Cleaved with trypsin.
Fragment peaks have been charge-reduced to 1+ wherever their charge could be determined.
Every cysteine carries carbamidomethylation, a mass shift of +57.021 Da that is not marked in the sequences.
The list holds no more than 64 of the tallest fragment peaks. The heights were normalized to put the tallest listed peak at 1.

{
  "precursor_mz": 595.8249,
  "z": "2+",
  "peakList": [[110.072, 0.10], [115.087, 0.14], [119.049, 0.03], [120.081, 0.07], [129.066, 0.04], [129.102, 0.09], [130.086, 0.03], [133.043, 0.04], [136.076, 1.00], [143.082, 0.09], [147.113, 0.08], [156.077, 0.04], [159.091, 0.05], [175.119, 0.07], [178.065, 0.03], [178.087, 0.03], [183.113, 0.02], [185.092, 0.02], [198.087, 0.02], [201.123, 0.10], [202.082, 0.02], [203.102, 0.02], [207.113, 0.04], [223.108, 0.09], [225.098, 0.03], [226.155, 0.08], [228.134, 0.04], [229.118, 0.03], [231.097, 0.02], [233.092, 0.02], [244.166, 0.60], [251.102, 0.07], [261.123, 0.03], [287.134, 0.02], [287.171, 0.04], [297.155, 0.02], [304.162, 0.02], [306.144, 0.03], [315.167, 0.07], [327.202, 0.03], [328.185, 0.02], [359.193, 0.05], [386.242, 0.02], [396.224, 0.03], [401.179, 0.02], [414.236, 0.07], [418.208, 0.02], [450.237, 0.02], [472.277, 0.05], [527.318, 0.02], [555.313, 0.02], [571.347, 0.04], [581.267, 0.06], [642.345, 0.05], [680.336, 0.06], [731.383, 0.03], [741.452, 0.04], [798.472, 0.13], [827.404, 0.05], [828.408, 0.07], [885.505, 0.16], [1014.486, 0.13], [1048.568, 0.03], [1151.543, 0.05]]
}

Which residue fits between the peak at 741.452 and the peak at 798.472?
The gap comes to 57.020. The residue that fits is glycine (G), residue mass 57.021.

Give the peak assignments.
147.113 -> y1; 244.166 -> y2; 359.193 -> y3; 472.277 -> y4; 571.347 -> y5; 741.452 -> y7; 798.472 -> y8; 885.505 -> y9; 1048.568 -> y10; 143.082 -> b2; 306.144 -> b3; 129.102 -> y1-H2O; 130.086 -> y1-NH3; 226.155 -> y2-H2O; 115.087 -> a2; 201.123 -> LD-CO internal; 202.082 -> SGG internal; 223.108 -> YS-CO internal; 228.134 -> GGL internal; 229.118 -> LD internal; 233.092 -> YS-H2O internal; 251.102 -> YS internal; 315.167 -> SGGL internal; 327.202 -> GGLV internal; 328.185 -> VLD internal; 136.076 -> imm Y

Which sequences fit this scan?
AAYSGGLVLDPK (near certain)

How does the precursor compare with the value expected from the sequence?
+0.8 ppm, based on a calculated m/z of 595.8244.